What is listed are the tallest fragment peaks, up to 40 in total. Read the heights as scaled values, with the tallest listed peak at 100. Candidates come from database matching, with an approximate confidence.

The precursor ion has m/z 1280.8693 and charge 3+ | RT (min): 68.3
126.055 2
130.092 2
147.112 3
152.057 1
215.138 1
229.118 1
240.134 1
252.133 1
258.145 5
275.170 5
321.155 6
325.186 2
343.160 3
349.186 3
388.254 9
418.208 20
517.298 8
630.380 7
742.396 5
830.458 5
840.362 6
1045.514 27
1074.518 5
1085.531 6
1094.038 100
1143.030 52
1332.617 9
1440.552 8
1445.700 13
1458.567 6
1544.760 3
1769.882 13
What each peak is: 1094.038 [y20-H3PO4++]; 1143.030 [y20++]; 1045.514 [y19-H3PO4++]; 1445.700 [y12+]; 1769.882 [y15+]; 1332.617 [y11+]; 388.254 [y3+]; 517.298 [y4+]; 630.380 [y5+]; 1458.567 [b14-H3PO4+]; 258.145 [y2-NH3+]; 742.396 [y6-NH3+]; 830.458 [y7+]; 1074.518 [y9+]; 275.170 [y2+]; 147.112 [y1+]; 1544.760 [y13+]; 343.160 [b3+]; 349.186 [internal PPPG]; 325.186 [internal PQV]; 252.133 [internal PPG]; 229.118 [b2+]
Top hit: VENMDIS[+79.9663]DEEEGGAPPPGS[+79.9663]PQVLEEDEAELELQK (0.90)
Mods: phosphorylation on S7 and phosphorylation on S19
Calculated monoisotopic mass: 3839.5897 Da
Mass error: -1.0 ppm
Share of listed intensity explained: 84%
Bond coverage: 14 of 33
From protein: U4/U6.U5 tri-snRNP-associated protein 1 (SART1, O43290)

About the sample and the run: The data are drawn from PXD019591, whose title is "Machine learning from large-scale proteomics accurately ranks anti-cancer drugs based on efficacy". Taxonomy: Homo sapiens. Conditions of this sample: material: cancer cell line. Digestion of the proteins employed trypsin. Measurements were performed with Q Exactive Plus as the instrument.